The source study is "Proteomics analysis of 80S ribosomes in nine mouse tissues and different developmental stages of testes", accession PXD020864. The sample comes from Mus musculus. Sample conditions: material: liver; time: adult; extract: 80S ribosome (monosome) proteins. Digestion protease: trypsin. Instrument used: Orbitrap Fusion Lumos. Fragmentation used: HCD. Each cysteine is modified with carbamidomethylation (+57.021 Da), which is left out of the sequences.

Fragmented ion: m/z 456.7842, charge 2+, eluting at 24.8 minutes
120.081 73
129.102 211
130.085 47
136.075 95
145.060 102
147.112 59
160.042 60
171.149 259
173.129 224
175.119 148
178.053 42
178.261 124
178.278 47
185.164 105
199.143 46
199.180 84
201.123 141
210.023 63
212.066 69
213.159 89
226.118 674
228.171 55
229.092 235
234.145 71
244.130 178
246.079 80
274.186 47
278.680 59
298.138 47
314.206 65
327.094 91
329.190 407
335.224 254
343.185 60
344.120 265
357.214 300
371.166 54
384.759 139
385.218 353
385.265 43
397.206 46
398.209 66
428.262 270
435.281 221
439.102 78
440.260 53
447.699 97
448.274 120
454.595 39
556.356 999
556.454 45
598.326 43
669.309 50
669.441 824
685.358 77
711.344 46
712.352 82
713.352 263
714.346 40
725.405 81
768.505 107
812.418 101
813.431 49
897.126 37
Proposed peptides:
1) (+43.01)-TVIVKGPR (0.90)
Mods: carbamylation on the N-terminus; Precursor mass error: -1.5 ppm; Cleavages seen: 5 of 7; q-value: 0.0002; Neutral mass: 911.554 Da
Interpreted peaks: 145.06 b1, 175.12 y1, 185.16 VI-CO internal, 213.16 VI internal, 226.12 b2-H2O, 228.17 VK internal, 244.13 b2, 278.68 y5++, 329.19 y3, 335.22 y6++, 357.21 b3, 384.76 y7++, 440.26 y4-NH3, 448.27 p-NH3++, 556.36 y5, 669.44 y6, 768.51 y7